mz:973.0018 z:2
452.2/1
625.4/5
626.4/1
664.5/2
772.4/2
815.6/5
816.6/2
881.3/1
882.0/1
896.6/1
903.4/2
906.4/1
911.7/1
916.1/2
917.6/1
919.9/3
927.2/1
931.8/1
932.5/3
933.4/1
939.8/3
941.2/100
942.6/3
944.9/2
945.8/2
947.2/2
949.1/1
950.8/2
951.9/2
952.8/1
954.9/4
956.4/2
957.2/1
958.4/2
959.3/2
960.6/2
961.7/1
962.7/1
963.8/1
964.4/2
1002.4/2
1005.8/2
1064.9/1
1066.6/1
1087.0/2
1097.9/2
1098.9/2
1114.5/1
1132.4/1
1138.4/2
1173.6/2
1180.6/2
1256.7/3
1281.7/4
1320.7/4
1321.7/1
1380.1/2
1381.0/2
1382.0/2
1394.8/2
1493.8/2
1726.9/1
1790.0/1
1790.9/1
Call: [+304.2071]-M[+15.9949]VLTNYMFPQQPR
How sure: strong, 90%
Molecular formula: C81[13C]7H138N20[15N]2O23S2
Error: -1.6 ppm
Share of listed intensity explained: 11%
Backbone bonds with an ion: 5 of 12
Interpreted peaks:
- y5, 625.4
- y5 isotope, 626.4
- y6, 772.4
- b7, 1173.6
- y9, 1180.6
- y10, 1281.7
- b8, 1320.7
- b8 isotope, 1321.7
- y11, 1394.8

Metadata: The biological source of the sample is Homo sapiens. Experimental condition: strain: HEK293A; material: cells; extract: streptavidin pulldown of biotinylated proteins; multiplexed conditions: Galphaq(Q209L)-TurboID, Galphaq(wild type)-TurboID, TurboID-CaaX control. Protease used: trypsin. Measured on Orbitrap Fusion (CID). Fragments were measured at unit resolution, so match them within 0.5 m/z.